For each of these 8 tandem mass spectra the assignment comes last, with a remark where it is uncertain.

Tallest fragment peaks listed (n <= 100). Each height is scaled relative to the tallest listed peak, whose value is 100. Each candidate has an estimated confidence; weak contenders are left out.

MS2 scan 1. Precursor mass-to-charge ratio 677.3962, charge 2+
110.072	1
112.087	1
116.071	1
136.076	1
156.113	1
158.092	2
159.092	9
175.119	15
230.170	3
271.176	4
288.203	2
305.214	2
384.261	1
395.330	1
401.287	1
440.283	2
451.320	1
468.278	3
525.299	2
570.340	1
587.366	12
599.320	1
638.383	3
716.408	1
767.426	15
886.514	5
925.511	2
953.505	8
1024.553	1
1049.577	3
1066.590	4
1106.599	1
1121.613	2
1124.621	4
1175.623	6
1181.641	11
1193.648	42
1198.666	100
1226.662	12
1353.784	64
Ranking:
  (tmtpro)-YGLEWLLR (prob. 0.99)
Error: +0.1 ppm
Intensity explained: 46%
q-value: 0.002
Order taken from the database: none
Explained peaks: y1 (175.12); y2 (288.20); y3 (401.29); y4 (587.37); y5 (716.41); y7 (886.51); b1 (468.28); b2 (525.30); b3 (638.38); b4 (767.43); b5 (953.51); b6 (1066.59); y1-NH3 (158.09); y2-NH3 (271.18); y3-NH3 (384.26); y4-NH3 (570.34); a1 (440.28); a5 (925.51); precursor (1353.78); imm. R-NH3 (112.09); imm. Y (136.08); imm. W (159.09); cleaved tag (305.21)

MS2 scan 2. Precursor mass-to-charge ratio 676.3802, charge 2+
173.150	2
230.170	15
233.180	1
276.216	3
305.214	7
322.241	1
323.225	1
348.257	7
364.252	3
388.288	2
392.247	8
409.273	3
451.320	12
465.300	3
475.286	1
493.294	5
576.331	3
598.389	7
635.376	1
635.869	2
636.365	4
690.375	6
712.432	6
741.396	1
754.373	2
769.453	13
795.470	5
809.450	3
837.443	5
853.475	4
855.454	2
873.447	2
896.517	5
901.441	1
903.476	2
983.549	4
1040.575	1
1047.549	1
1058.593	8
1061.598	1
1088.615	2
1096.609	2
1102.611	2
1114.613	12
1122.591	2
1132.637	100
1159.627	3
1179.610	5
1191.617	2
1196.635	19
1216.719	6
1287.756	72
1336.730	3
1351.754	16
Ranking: none found

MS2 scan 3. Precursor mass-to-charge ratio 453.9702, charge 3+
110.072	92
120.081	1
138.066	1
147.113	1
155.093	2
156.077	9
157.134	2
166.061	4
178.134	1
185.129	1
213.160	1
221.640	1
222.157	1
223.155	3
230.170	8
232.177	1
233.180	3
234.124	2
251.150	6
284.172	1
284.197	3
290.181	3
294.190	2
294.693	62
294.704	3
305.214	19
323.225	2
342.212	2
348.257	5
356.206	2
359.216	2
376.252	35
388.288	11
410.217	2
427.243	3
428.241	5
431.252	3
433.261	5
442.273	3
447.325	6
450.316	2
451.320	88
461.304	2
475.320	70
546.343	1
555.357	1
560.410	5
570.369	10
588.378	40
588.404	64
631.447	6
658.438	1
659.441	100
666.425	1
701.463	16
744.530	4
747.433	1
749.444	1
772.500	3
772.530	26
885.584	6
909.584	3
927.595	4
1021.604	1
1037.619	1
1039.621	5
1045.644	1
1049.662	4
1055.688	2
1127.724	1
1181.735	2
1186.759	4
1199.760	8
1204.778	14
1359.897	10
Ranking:
  (tmtpro)-AVLALHK(tmtpro) (prob. 0.90)
Error: -0.5 ppm
Intensity explained: 83%
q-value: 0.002
Order taken from the database: none
Explained peaks: y1 (451.32); y2 (588.38); y2++ (294.69); y3 (701.46); y4 (772.50); y5 (885.58); b1 (376.25); b2 (475.32); b3 (588.40); b4 (659.44); b5 (772.53); b6 (909.58); y2-H2O (570.37); a1 (348.26); a2 (447.33); a3 (560.41); a4 (631.45); a5 (744.53); precursor (1359.90); internal LA-CO (157.13); internal LA (185.13); internal VL (213.16); internal LH-CO (223.16); internal LH (251.15); internal VLA (284.20); imm. H (110.07); cleaved tag (305.21)

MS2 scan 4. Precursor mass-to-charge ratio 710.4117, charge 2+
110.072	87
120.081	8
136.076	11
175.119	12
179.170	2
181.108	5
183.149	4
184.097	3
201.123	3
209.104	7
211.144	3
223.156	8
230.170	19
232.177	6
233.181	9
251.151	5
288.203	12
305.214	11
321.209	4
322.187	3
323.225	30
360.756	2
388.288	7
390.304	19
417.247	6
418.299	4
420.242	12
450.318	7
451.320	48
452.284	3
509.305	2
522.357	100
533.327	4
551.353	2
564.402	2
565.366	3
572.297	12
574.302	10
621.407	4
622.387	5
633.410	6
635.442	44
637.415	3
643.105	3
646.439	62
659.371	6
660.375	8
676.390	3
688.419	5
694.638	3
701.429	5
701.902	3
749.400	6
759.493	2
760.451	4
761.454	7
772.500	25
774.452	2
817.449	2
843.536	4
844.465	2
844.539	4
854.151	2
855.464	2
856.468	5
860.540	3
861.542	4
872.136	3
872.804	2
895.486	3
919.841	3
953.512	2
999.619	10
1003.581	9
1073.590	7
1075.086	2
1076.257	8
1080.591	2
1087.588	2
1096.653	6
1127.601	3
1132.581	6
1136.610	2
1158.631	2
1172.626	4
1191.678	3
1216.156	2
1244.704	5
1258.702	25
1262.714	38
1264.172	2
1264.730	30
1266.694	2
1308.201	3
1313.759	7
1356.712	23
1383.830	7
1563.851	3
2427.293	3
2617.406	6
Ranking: not identified

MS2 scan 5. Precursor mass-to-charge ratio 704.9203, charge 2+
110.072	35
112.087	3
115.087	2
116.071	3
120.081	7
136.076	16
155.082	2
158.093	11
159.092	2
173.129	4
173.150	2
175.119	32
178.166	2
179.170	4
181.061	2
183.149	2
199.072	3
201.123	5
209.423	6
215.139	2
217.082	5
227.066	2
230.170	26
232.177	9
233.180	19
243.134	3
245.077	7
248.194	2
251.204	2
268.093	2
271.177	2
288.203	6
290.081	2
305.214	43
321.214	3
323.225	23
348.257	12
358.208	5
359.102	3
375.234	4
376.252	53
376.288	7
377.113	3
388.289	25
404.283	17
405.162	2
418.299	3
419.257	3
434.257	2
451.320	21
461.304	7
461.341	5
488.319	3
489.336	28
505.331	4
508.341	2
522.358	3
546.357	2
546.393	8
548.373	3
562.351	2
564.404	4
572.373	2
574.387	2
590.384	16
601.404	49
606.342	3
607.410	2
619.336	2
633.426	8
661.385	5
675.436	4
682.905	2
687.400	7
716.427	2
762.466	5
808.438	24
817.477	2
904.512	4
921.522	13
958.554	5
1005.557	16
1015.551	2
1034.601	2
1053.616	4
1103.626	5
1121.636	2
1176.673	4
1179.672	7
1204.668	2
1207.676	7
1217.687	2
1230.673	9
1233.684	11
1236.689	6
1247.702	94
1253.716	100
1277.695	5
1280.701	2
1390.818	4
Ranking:
  (tmtpro)-VTSTDLISLR (prob. 0.99)
Error: +0.2 ppm
Intensity explained: 26%
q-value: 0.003
Order taken from the database: none
Explained peaks: y1 (175.12); y2 (288.20); y3 (375.23); y4 (488.32); y5 (601.40); y6 (716.43); y7 (817.48); y8 (904.51); y9 (1005.56); b1 (404.28); b2 (505.33); b5 (808.44); b6 (921.52); b7 (1034.60); b8 (1121.64); y1-NH3 (158.09); y2-NH3 (271.18); y3-NH3 (358.21); b8-H2O (1103.63); a1 (376.29); internal TSTD (405.16); imm. R-NH3 (112.09); cleaved tag (305.21)

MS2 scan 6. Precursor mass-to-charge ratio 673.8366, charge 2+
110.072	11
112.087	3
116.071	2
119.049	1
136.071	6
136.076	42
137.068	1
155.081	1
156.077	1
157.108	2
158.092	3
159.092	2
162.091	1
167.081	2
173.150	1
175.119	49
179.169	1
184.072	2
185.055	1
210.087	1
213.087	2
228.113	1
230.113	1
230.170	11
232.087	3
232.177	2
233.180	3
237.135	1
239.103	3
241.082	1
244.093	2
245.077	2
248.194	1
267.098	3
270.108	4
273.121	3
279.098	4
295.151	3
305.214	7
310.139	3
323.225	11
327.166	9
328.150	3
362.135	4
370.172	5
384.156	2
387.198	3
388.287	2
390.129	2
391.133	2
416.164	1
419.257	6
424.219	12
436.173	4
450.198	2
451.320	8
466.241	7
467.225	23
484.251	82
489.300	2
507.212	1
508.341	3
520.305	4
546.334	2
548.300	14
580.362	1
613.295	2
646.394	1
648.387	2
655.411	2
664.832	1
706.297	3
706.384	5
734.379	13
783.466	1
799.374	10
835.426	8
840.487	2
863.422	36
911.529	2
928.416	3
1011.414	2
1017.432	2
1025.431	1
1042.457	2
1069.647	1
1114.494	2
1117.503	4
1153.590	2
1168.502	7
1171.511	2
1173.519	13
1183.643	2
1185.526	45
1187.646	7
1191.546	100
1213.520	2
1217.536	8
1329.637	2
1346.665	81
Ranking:
  (tmtpro)-NEWEPPDR (prob. 0.90)
Error: -0.1 ppm
Intensity explained: 48%
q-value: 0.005
Order taken from the database: P6-D7
Explained peaks: y1 (175.12); y3 (387.20); y4 (484.25); y5 (613.30); y6 (799.37); y7 (928.42); b1 (419.26); b2 (548.30); b3 (734.38); b4 (863.42); y1-H2O (157.11); y1-NH3 (158.09); y2-NH3 (273.12); y3-NH3 (370.17); y4-H2O (466.24); y4-NH3 (467.23); a2 (520.31); a3 (706.38); a4 (835.43); precursor-H2O++ (664.83); precursor (1346.67); internal PPD (310.14); imm. R-NH3 (112.09); imm. W (159.09); cleaved tag (305.21)

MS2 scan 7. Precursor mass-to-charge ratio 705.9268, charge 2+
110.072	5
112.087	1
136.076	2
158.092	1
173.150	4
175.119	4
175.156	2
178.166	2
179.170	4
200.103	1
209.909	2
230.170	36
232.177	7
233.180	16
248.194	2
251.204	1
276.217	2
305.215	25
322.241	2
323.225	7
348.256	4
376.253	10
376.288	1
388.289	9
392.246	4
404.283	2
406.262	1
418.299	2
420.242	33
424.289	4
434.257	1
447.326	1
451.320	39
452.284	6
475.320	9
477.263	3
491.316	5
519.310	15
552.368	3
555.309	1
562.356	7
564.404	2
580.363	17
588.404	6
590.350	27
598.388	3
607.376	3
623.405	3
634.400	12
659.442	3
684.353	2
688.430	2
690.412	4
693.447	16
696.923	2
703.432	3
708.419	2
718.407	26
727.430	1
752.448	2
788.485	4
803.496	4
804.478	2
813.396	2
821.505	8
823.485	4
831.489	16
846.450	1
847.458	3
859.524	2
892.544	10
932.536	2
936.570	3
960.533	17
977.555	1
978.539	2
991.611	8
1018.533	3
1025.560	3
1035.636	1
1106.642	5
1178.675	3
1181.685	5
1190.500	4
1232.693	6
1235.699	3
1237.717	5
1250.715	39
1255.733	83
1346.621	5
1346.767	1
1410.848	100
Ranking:
  (tmtpro)-DVAQLEK(tmtpro) (prob. 0.95)
Error: +1.1 ppm
Intensity explained: 50%
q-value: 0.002
Order taken from the database: none
Explained peaks: y1 (451.32); y2 (580.36); y3 (693.45); y4 (821.51); y5 (892.54); y6 (991.61); b1 (420.24); b2 (519.31); b3 (590.35); b4 (718.41); b5 (831.49); b6 (960.53); y4-H2O (803.50); y4-NH3 (804.48); a1 (392.25); a2 (491.32); a3 (562.36); a4 (690.41); a6 (932.54); precursor-H2O++ (696.92); precursor (1410.85); cleaved tag (305.22)

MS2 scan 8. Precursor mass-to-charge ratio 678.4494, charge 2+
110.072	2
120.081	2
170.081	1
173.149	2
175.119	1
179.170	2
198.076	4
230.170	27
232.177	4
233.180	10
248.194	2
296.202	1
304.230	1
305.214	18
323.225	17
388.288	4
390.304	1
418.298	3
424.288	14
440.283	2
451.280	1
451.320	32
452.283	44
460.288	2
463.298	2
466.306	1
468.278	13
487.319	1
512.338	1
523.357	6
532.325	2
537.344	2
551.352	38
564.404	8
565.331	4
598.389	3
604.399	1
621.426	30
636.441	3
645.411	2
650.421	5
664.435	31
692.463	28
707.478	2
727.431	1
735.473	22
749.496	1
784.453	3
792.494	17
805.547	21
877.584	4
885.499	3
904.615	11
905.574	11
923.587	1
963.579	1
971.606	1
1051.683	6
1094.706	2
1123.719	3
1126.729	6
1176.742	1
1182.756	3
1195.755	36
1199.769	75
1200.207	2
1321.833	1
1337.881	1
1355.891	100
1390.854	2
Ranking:
  (tmtpro)-FVLAGLK(tmtpro) (prob. 0.95)
Error: +0.7 ppm
Intensity explained: 62%
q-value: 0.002
Order taken from the database: none
Explained peaks: y1 (451.32); y2 (564.40); y3 (621.43); y4 (692.46); y5 (805.55); y6 (904.62); b1 (452.28); b2 (551.35); b3 (664.44); b4 (735.47); b5 (792.49); b6 (905.57); y3-NH3 (604.40); a1 (424.29); a2 (523.36); a3 (636.44); a4 (707.48); a6 (877.58); precursor (1355.89); imm. F (120.08); cleaved tag (305.21)

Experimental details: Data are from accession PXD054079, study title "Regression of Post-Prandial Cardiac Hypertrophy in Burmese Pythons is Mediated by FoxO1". Sample source (organism): Python bivittatus. The protein sample was treated with trypsin for digestion. Measured on Q Exactive HF-X. Fragment m/z values are singly charged equivalents where a charge could be assigned, and as recorded otherwise.